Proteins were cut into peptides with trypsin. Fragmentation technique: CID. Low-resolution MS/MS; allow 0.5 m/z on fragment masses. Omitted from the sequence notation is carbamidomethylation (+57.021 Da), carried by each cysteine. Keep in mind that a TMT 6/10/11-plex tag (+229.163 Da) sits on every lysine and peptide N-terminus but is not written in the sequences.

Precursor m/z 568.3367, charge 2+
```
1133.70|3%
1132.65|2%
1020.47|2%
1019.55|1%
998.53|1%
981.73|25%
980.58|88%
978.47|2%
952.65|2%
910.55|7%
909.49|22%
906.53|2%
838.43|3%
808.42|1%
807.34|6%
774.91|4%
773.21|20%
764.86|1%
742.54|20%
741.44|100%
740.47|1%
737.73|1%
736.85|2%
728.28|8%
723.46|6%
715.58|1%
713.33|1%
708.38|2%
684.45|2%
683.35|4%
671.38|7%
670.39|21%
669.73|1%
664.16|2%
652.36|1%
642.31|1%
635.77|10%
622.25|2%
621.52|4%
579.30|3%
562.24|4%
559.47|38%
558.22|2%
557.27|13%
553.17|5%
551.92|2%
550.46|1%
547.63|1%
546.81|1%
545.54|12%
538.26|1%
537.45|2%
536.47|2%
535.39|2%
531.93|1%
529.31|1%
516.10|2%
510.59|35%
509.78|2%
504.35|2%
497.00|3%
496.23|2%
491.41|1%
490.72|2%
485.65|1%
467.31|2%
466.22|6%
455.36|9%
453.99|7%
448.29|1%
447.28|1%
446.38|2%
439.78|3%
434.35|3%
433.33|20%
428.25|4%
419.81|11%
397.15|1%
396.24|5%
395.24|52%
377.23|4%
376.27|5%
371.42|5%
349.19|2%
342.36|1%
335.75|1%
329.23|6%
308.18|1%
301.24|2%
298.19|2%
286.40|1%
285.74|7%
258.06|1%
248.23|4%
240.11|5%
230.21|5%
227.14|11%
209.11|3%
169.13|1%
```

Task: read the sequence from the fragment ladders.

With a charge of 2+, the precursor at m/z 568.3367 amounts to 1134.659 Da as a neutral molecule.

Stepping through the y ions from the C-terminus, beginning from water plus a proton (19.018):
y2 227.14: +208.12 = a gap that could be A + H
y4 395.24: +168.10 = a gap that could be A + P
y5 466.22: +70.98 = A
y6 579.30: +113.08 = L/I
y8 807.34: +228.04 = a gap that could be D + L/I, or E + V, or M + P, or N + N
Delta mass, final y ion to intact peptide (MH+): 328.33 = V with the terminal +229.16

b series (read from the N-terminus; start 1.007, a proton):
b1 329.23: +328.22 = V with the terminal +229.16
b2 428.25: +99.02 = V
b3 557.27: +129.02 = E
b4 670.39: +113.12 = L/I
b5 741.44: +71.05 = A
b6 838.43: +96.99 = P
b7 909.49: +71.06 = A
b8 980.58: +71.09 = A
From the last b ion up to MH+ less water: 137.08 = H

Match = VVEIAPAAH, mass (calc.) = 1134.660 Da. Telling L from I takes more than these masses.

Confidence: 0.99
Interpreted peaks: 209.11 (y2-H2O) | 227.14 (y2) | 329.23 (b1) | 395.24 (y4) | 396.24 (y4 isotope) | 428.25 (b2) | 466.22 (y5) | 467.31 (y5 isotope) | 557.27 (b3) | 558.22 (b3 isotope) | 559.47 (prec-H2O++) | 579.30 (y6) | 670.39 (b4) | 671.38 (b4 isotope) | 723.46 (b5-H2O) | 741.44 (b5) | 742.54 (b5 isotope) | 807.34 (y8) | 808.42 (y8 isotope) | 838.43 (b6) | 909.49 (b7) | 910.55 (b7 isotope) | 952.65 (a8) | 980.58 (b8) | 981.73 (b8 isotope)